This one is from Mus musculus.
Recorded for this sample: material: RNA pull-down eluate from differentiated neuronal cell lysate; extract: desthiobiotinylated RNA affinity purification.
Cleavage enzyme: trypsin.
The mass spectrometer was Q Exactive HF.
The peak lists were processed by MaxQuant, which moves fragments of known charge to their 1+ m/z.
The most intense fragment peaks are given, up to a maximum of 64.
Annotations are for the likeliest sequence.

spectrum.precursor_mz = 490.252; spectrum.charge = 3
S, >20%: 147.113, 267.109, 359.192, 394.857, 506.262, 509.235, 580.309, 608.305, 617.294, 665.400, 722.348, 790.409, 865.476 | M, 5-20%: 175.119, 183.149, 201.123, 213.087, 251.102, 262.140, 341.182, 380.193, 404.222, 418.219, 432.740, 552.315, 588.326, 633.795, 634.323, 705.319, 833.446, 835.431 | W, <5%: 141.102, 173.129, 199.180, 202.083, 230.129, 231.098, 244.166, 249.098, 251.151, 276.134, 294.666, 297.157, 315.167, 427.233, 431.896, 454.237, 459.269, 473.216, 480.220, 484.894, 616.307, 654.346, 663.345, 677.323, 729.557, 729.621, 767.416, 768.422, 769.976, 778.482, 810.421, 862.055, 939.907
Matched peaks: 147.11 y1; 213.09 int(PD); 249.10 int(EH-18); 262.14 y2; 267.11 int(EH); 276.13 int(QF); 341.18 y3-18; 359.19 y3; 380.19 b3; 418.22 b7^2+; 480.22 int(HEVN); 506.26 y4; 509.24 b4; 580.31 a5; 608.31 b5; 616.31 y5-18; 617.29 y5-17; 634.32 y5; 705.32 b6-17; 722.35 b6; 835.43 b7
Candidates: {"LEHEVNIQFPDK": "confident, 99%"}
Mods: none | Monoisotopic mass: 1467.7358 Da | Explained intensity: 64% | Bond coverage: 9 of 11 | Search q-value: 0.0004 | Source protein: Vigilin (Hdlbp, Q8VDJ3) | Position in protein: 1080-1091 | Measured neutral mass: 1467.734 Da